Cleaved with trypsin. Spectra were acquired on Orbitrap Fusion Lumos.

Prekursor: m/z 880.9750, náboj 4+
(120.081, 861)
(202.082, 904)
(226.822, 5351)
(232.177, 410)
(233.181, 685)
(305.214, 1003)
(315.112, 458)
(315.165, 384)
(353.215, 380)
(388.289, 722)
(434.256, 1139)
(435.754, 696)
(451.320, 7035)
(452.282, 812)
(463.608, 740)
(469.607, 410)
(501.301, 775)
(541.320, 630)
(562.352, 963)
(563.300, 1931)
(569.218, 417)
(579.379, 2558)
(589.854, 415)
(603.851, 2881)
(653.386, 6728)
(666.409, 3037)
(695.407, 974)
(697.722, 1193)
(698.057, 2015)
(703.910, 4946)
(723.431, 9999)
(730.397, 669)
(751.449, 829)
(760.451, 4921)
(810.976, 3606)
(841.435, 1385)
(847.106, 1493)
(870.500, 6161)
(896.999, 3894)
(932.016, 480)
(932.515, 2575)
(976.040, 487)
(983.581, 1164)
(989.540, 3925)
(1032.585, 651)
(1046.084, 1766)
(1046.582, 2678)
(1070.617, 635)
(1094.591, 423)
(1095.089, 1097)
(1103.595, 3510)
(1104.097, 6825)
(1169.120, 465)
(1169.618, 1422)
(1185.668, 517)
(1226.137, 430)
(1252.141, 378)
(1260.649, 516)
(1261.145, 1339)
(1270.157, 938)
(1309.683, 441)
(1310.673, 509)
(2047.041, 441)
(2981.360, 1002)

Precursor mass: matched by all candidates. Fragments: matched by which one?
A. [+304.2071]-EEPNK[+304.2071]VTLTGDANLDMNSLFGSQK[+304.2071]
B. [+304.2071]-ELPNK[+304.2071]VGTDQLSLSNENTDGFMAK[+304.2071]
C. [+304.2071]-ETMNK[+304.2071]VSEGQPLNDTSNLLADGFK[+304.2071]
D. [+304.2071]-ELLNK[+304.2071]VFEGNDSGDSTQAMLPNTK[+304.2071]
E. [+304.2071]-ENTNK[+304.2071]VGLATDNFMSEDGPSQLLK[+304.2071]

Option A: [+304.2071]-EEPNK[+304.2071]VTLTGDANLDMNSLFGSQK[+304.2071].

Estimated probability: 99%
Fragment matches: 451.320 = y1 | 579.379 = y2 | 666.409 = y3 | 723.431 = y4 | 870.500 = y5 | 435.754 = y5^2 | 983.581 = y6 | 1070.617 = y7 | 434.256 = b1 | 563.300 = b2 | 603.851 = b5^2 | 653.386 = b6^2 | 703.910 = b7^2 | 760.451 = b8^2 | 810.976 = b9^2 | 896.999 = b11^2 | 932.515 = b12^2 | 989.540 = b13^2 | 1046.084 = b14^2 | 1103.595 = b15^2 | 1169.120 = b16^2 | 1226.137 = b17^2 | 562.352 = y2-NH3 | 353.215 = y4-H2O^2 | 751.449 = b8-H2O^2 | 1094.591 = b15-H2O^2 | 1095.089 = b15-NH3^2 | 1260.649 = b18-H2O^2 | 1261.145 = b18-NH3^2 | 202.082 = internal NS | 315.165 = internal NSL | 120.081 = F immonium | 305.214 = whole tag | 1046.582 = b14^2 13C | 1104.097 = b15^2 13C